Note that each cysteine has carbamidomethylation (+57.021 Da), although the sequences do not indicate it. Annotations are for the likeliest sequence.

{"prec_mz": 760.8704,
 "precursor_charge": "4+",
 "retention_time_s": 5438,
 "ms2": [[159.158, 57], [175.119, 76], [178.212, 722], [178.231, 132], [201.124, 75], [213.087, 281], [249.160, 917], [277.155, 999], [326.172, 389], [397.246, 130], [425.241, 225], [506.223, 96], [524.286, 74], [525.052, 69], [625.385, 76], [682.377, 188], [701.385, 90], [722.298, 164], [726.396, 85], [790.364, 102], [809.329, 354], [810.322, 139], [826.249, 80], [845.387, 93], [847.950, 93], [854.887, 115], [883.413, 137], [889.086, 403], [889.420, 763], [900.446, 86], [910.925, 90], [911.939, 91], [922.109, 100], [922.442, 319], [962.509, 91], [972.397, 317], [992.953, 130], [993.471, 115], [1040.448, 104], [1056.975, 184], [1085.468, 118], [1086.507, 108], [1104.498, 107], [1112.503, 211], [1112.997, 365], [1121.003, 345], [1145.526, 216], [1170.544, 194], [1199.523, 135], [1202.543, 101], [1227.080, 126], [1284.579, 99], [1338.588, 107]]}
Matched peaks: 175.119 [y1], 213.087 [internal PD], 249.160 [a2], 277.155 [b2], 326.172 [internal PDL], 425.241 [internal LVPD], 506.223 [y4], 701.385 [b6], 722.298 [y6], 809.329 [y7], 845.387 [y13-18(2+)], 889.086 [y21(3+)], 889.420 [y21(3+) iso1], 910.925 [y14(2+)], 922.109 [y22(3+)], 922.442 [y22(3+) iso1], 972.397 [y8], 1056.975 [y16(2+)], 1085.468 [y9], 1112.503 [y17-17(2+)], 1112.997 [y17-17(2+) iso1], 1121.003 [y17(2+)], 1170.544 [y18(2+)], 1199.523 [y10], 1227.080 [y19(2+)]
Proposed peptides:
- YLVPDLVQEYIEK(gg)HNLYSSESEDR, 99%
Modified residues: a diglycine remnant of ubiquitin on K13
Chemical formula: C134H202N34O47
Theoretical neutral mass: 3039.4462 Da
Precursor mass error: +2.1 ppm
Intensity explained: 67%
Taxon: Homo sapiens
Precursor neutral mass: 3039.452 Da
Residues the ladder does not order: Y1-L2, P4-D5, E9-Y10, I11-H14, S19-E20, S21-D23

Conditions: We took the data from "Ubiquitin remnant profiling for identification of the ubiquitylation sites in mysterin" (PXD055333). The sample comes from Homo sapiens. Recorded for this sample: strain: HEK293T; material: cells; genotype: mysterin RING finger and ATPase mutant (H4014N/K2426A/K2775A) overexpression; extract: K-ε-GG ubiquitin remnant peptide enrichment. Proteins were digested with trypsin. How were the spectra acquired? On Orbitrap Fusion Lumos, using HCD.